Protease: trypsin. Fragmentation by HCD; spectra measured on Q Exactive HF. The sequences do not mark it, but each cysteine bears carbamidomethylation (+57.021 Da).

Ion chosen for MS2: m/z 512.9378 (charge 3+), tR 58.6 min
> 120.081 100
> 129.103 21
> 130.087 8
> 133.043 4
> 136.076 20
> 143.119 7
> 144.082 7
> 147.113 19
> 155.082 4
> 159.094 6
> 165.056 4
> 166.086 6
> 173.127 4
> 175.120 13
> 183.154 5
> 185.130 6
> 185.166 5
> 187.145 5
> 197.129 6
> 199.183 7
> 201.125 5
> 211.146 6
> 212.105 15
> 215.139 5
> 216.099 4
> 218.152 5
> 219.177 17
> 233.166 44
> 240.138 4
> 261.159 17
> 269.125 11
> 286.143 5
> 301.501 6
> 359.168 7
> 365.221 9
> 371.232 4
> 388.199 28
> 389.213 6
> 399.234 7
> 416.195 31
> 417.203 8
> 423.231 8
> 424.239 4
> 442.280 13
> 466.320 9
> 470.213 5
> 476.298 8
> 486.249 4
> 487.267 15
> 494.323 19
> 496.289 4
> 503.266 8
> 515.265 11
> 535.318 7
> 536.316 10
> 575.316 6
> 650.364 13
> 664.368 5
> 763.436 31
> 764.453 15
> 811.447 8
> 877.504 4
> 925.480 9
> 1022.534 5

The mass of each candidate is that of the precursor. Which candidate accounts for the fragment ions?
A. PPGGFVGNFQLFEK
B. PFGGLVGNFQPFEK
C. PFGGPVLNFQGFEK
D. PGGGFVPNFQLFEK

D (PGGGFVPNFQLFEK). Matched b and y ions by option: 6 for A, 3 for B, 3 for C and 12 for D.

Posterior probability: 99%
Labelled peaks: 120.08 -> F immonium | 416.20 -> b5 | 388.20 -> a5 | 129.10 -> y1-H2O | 147.11 -> y1 | 487.27 -> a6 | 212.11 -> b3 | 269.13 -> b4 | 515.27 -> b6 | 536.32 -> y4 | 925.48 -> y7 | 130.09 -> y1-NH3 | 811.45 -> y6 | 503.27 -> y8-NH3²⁺ | 423.23 -> y3 | 664.37 -> y5 | 1022.53 -> y8 | 155.08 -> b2